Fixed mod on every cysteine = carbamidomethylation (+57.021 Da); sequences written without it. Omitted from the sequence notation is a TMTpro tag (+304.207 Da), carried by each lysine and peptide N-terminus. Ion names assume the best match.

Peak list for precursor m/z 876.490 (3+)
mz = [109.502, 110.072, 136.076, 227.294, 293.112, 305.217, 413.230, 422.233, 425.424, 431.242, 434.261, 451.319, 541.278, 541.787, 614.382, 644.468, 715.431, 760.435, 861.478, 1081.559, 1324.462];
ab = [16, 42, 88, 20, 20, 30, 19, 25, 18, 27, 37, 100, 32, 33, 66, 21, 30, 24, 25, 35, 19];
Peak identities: Imm-Y 136.076, internal YE 293.112, intact tag 305.217, b1 434.261, y1 451.319, y2 614.382, y3 715.431, b5 861.478, b7 1081.559
Top hit: EPTQTYGVITLYEITYK
Est. probability: 0.90
Next best: none found
PTMs: only the fixed ones
Molecular formula: C110[13C]14H193N21[15N]4O36
Calculated mass: 2626.4391 Da
Explained intensity: 59%
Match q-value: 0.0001
Organism: Mus musculus
Observed mass: 2626.448 Da
Stretches of unproven order: P2-T5, Y6-G7, V8-I14

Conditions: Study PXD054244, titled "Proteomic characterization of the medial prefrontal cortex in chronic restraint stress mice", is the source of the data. Species sampled: Mus musculus. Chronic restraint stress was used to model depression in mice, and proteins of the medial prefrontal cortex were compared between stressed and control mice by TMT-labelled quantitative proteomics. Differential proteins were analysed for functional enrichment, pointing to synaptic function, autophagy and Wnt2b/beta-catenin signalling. Cleavage enzyme: trypsin. These spectra were measured on Orbitrap Fusion Lumos.